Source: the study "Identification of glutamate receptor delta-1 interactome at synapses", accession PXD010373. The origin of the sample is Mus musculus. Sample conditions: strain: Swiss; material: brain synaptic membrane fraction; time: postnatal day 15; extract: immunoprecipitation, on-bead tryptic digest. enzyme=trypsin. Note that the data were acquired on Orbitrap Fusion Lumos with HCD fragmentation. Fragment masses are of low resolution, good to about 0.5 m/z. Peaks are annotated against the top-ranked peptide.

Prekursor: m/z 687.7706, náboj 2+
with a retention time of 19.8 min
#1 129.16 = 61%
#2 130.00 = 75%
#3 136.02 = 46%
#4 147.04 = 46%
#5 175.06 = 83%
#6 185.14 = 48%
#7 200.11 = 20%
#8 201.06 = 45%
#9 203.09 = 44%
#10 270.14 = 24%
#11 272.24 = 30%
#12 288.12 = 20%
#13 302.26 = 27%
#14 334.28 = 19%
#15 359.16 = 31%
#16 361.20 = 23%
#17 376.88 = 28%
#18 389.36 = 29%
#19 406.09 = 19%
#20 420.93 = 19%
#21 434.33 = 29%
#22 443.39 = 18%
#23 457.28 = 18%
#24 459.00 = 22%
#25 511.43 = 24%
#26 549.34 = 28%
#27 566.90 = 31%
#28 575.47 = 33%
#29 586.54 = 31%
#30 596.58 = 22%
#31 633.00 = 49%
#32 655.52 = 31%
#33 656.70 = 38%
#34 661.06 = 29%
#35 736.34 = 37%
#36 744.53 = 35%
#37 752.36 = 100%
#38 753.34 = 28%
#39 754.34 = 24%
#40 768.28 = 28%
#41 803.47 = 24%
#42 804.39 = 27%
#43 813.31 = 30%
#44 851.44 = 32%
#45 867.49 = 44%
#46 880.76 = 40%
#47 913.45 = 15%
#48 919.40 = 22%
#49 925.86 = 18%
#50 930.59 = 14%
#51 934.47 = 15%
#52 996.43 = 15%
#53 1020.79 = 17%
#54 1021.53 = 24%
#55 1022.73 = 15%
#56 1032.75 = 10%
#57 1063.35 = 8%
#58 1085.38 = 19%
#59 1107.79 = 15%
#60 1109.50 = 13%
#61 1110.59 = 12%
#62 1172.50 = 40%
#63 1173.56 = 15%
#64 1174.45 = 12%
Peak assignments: 655.52 y5, 752.36 y6, 376.88 y6++, 867.49 y7, 434.33 y7++, 1085.38 y9, 1172.50 y10, 203.09 b2, 288.12 y2-H2O, 185.14 b2-H2O, 272.24 b3-H2O, 359.16 b4-H2O, 175.06 y1 or a2, 753.34 y6 13C, 1173.56 y10 13C
Peptide call: TTSSMDPSDM[+15.9949]MR
Confidence: toss-up, 50%
Other contenders: TTSSMDPSDMM[+15.9949]R, toss-up, 40%
Same sequence; the site is what is uncertain.
From protein: MAP/microtubule affinity-regulating kinase 3 (Mark3, Q03141)
Precursor neutral mass: 1373.527 Da